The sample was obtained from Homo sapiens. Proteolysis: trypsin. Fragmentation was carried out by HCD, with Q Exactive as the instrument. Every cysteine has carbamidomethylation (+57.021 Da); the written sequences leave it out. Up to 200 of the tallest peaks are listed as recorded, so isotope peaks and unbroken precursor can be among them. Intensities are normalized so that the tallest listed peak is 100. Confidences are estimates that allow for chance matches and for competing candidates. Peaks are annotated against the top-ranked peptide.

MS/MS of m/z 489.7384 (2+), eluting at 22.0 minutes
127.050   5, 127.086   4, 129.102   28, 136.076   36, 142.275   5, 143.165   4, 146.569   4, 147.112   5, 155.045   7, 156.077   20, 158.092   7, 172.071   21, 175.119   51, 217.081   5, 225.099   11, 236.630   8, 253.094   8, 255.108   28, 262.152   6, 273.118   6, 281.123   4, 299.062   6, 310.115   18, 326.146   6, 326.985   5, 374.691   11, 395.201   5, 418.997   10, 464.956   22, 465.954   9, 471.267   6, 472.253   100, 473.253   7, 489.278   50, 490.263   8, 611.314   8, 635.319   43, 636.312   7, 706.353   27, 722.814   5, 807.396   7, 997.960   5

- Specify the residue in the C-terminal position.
  That is arginine (R).

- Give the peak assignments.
  - 175.119: y1
- 472.253: y4
- 236.630: y4^2
- 635.319: y5
- 706.353: y6
- 807.396: y7
- 172.071: b2
- 273.118: b3
- 158.092: y1-NH3
- 395.201: y7-H2O^2
- 155.045: b2-NH3
- 255.108: b3-H2O
- 326.146: b4-H2O
- 136.076: Y immonium
- 473.253: y4 13C

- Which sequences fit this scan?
  GNTAYPAER (confidence 99%)

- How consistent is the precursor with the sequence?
  Calculation gives m/z 489.7356, hence an error of +5.7 ppm.

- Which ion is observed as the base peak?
  That peak, m/z 472.253, is y4: the last 4 residues (PAER), charge 1+.

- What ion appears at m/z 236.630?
  That peak, m/z 236.630, is y4^2: the last 4 residues (PAER), charge 2+.

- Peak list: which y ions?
  y1, y4, y5, y6 and y7.